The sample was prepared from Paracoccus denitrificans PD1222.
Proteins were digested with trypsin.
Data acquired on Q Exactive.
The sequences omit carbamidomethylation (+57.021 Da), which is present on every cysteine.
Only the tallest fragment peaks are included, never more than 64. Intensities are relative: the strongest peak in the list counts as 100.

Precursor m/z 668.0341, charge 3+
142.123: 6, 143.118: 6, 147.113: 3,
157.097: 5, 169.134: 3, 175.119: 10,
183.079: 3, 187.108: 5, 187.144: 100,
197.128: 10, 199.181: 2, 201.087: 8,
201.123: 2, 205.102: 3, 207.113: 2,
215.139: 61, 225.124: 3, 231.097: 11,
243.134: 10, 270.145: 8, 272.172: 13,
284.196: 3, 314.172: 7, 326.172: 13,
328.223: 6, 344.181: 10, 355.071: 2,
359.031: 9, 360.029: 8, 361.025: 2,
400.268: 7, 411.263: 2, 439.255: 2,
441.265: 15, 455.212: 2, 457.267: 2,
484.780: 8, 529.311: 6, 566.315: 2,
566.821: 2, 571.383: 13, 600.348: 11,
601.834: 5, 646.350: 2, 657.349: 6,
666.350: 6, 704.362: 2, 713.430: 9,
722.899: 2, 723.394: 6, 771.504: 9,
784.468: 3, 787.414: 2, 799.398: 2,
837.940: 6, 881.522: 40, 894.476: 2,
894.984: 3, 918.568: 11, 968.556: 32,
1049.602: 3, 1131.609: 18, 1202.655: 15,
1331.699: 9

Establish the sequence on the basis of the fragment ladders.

Precursor neutral mass is 2001.080 Da (m/z 668.0341, charge state 3+).

y series | from C-terminus | start H2O + H+ (19.018):
y1 175.119: +156.101 = R
y2 272.172: +97.053 = P
y3 400.268: +128.096 = K
y4 529.311: +129.043 = E
y5 600.348: +71.037 = A
y6 713.430: +113.082 = L/I
y7 784.468: +71.038 = A
y8 881.522: +97.054 = P
y9 968.556: +87.034 = S
y10 1131.609: +163.053 = Y
y11 1202.655: +71.046 = A
y12 1331.699: +129.044 = E
Remainder from the last y ion to MH+: 670.39 = an unassigned stretch

Here is the b series, read from the N-terminus and starting from a proton (1.007):
b2 215.139: +214.132 = a gap that may be L/I + T (this step gives no order)
b3 328.223: +113.084 = L/I

Across the two ladders, b 328.223 to the complement of y 1331.699: 343.17 = an unassigned stretch

What the steps support is <gap 214.132>L<gap 343.17>EAYSPALAEKPR; they leave the rest open. Mass does not tell L from I, so L stands for either.

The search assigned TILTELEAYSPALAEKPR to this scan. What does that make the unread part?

214.132 = TI (calculated 214.132)
343.17 = TEL (calculated 343.174)
Its calculated mass is 2001.078 Da, and the precursor gives 2001.080.

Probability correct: 99%
Assigned peaks: 175.119 y1, 183.079 internal EA-H2O, 187.144 a2, 197.128 b2-H2O, 201.087 internal EA, 215.139 b2, 225.124 internal EL-H2O, 231.097 internal TE, 243.134 internal EL, 272.172 y2, 314.172 internal LEA, 326.172 internal LTE-H2O, 328.223 b3, 344.181 internal LTE, 400.268 y3, 411.263 b4-H2O, 441.265 y8++, 457.267 internal ILTE, 484.780 y9++, 529.311 y4, 566.315 y10++, 566.821 y10++ iso1, 600.348 y5, 601.834 y11++, 657.349 y12-H2O++, 666.350 y12++, 713.430 y6, 722.899 y13++, 784.468 y7, 787.414 y14++, 837.940 y15++, 881.522 y8, 894.476 y16++, 894.984 y16++ iso1, 968.556 y9, 1131.609 y10, 1202.655 y11, 1331.699 y12